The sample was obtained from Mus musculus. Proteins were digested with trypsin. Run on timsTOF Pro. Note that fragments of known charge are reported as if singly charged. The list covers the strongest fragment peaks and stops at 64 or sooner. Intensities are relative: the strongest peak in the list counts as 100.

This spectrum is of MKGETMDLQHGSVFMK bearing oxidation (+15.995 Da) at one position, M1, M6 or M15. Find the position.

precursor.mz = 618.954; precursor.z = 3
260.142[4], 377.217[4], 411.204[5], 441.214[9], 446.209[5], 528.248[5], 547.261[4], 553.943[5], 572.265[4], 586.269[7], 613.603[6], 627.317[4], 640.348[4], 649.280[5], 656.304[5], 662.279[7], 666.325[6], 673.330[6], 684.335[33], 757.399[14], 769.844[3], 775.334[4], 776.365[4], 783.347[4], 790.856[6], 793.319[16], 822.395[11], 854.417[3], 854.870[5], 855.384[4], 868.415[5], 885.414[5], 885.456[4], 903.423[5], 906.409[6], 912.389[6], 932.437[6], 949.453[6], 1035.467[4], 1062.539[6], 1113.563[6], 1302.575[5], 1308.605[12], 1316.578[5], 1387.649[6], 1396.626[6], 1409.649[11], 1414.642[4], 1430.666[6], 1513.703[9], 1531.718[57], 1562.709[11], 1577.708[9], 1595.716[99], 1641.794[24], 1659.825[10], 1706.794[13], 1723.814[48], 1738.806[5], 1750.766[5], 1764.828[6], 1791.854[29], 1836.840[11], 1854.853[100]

The modified residue is M15: MKGETMDLQHGSVFM[Oxidation]K. Putting the modification on M15 matches y3 at 441.214, y6 at 684.335 and b7 at 793.319; putting it on M6 does not. Fits M15, not M1: y6 at 684.335, y14 at 1595.716 and y15 at 1723.814.

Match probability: 99%
Peak annotations: {"260.142": "b2", "377.217": "y3-CH4SO", "411.204": "y7++", "441.214": "y3", "446.209": "b4", "547.261": "b5", "586.269": "b10++", "627.317": "y5", "649.280": "b12-H2O++", "666.325": "y6-H2O", "684.335": "y6", "757.399": "y7-CH4SO", "769.844": "y13++", "793.319": "b7", "854.870": "b15++", "885.456": "y8-CH4SO", "906.409": "b8", "932.437": "y8-NH3", "949.453": "y8", "1062.539": "y9", "1113.563": "y10-CH4SO", "1308.605": "y11", "1396.626": "b13-H2O", "1409.649": "y12", "1414.642": "b13", "1531.718": "y14-CH4SO", "1577.708": "y14-H2O", "1595.716": "y14", "1706.794": "y15-NH3", "1723.814": "y15", "1854.853": "parent"}